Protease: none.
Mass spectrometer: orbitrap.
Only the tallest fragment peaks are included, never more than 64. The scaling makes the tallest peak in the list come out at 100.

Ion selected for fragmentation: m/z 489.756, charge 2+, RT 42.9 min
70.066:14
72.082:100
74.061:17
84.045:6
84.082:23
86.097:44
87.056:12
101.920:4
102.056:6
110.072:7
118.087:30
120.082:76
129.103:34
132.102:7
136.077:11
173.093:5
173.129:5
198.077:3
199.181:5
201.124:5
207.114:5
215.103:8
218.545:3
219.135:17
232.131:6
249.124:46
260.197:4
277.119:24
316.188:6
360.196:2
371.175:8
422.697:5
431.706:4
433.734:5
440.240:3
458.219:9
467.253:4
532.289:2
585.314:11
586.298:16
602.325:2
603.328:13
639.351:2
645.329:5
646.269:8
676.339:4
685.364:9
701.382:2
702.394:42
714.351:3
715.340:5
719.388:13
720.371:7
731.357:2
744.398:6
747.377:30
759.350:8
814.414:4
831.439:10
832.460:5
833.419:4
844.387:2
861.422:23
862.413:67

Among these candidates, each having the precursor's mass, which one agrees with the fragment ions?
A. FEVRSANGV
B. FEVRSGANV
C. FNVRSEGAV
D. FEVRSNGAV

B = FEVRSGANV.

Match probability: 0.99
Annotated peaks:
118.087: y1
232.131: y2
603.328: y6
702.394: y7
831.439: y8
277.119: b2
532.289: b4
676.339: b6
747.377: b7
861.422: b8
215.103: y2-NH3
585.314: y6-H2O
586.298: y6-NH3
685.364: y7-NH3
814.414: y8-NH3
844.387: b8-NH3
422.697: b8-NH3 2+
249.124: a2
719.388: a7
72.082: immonium V
84.045: immonium E-H2O
87.056: immonium N
102.056: immonium E
120.082: immonium F